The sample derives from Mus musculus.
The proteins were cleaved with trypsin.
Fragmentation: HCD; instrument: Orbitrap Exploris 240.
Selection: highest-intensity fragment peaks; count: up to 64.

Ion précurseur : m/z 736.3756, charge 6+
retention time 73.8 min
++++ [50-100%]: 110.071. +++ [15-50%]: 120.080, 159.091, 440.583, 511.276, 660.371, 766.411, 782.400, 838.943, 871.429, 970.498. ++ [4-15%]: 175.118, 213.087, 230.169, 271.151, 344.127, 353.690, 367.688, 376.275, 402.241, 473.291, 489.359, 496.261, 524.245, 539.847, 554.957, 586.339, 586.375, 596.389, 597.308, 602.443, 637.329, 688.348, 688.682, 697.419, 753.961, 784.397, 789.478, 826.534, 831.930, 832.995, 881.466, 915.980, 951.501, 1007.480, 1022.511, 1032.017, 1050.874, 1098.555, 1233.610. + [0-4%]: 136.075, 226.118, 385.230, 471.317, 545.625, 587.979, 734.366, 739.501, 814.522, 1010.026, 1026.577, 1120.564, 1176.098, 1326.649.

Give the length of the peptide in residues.
34 residues in total.

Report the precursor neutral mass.
From (m/z − 1.00728) × 6 we get 4412.210 Da.

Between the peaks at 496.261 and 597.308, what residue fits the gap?
Gap: 101.047 | Match: threonine (T) | Residue mass: 101.048

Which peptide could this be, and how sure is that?
RNPQTHLK[TMT6plex]DPDMVWDFWSLRPESLHQVSFLFSDR - almost certain

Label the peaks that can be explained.
175.118 = y_1 | 524.245 = y_4 | 637.329 = y_5 | 784.397 = y_6 | 871.429 = y_7 | 970.498 = y_8 | 1098.555 = y_9 | 1176.098 = y_19++ | 1233.610 = y_20++ | 1326.649 = y_21++ | 271.151 = b_2 | 496.261 = b_4 | 597.308 = b_5 | 734.366 = b_6 | 367.688 = b_6++ | 402.241 = b_8+++ | 660.371 = b_9++ | 440.583 = b_9+++ | 766.411 = b_11++ | 511.276 = b_11+++ | 831.930 = b_12++ | 554.957 = b_12+++ | 881.466 = b_13++ | 587.979 = b_13+++ | 1032.017 = b_15++ | 688.348 = b_15+++ | 1022.511 = b_23+++ | 213.087 = int. DP | 226.118 = int. PQ | 344.127 = int. PDM | 473.291 = int. K[TMT6plex]D | 586.375 = int. LK[TMT6plex]D | 110.071 = immonium H | 120.080 = immonium F | 159.091 = immonium W | 230.169 = cleaved tag | 688.682 = b_15+++ 13C

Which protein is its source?
Catalase (Cat, P24270), residues 170 to 203; it is shared, with other genes numbering 1.

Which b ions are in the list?
b2, b4, b5, b6, b8, b9, b11, b12, b13, b15 and b23.

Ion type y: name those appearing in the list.
y1, y4, y5, y6, y7, y8, y9, y19, y20 and y21.

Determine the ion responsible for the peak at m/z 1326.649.
The identity of the m/z 1326.649 peak is y_21++: the last 21 residues (WDFWSLRPESLHQVSFLFSDR), charge 2+.